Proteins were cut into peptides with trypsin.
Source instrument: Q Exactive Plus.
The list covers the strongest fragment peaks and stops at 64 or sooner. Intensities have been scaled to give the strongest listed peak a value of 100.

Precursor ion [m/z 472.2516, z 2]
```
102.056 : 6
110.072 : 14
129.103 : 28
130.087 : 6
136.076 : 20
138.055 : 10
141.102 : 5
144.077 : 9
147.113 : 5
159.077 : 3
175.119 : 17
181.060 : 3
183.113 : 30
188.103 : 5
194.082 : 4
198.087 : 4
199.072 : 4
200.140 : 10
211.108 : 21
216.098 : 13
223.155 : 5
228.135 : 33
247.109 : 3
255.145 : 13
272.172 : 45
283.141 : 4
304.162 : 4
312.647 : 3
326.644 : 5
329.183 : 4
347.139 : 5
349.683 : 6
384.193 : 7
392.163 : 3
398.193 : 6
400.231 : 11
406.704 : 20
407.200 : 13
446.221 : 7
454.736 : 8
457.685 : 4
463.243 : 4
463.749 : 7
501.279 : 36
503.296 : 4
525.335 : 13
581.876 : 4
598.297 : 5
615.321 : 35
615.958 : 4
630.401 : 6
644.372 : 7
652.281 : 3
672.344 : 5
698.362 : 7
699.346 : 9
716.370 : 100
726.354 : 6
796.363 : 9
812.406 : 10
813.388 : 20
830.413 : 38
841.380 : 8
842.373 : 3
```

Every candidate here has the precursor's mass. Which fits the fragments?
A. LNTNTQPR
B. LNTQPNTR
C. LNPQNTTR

Pick A, LNTNTQPR.

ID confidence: almost certain
Labelled peaks: {"y1": 175.119, "internal NT-CO": 188.103, "internal NT-H2O": 198.087, "a2": 200.140, "b2-NH3": 211.108, "internal NT": 216.098, "b2": 228.135, "y2-NH3": 255.145, "y2": 272.172, "b3": 329.183, "y6-H2O 2+": 349.683, "y3": 400.231, "y7-H2O 2+": 406.704, "y7-NH3 2+": 407.200, "parent-H2O 2+": 463.243, "y4": 501.279, "y5-NH3": 598.297, "y5": 615.321, "y6-H2O": 698.362, "y6-NH3": 699.346, "y6": 716.370, "y7-H2O": 812.406, "y7-NH3": 813.388, "y7": 830.413}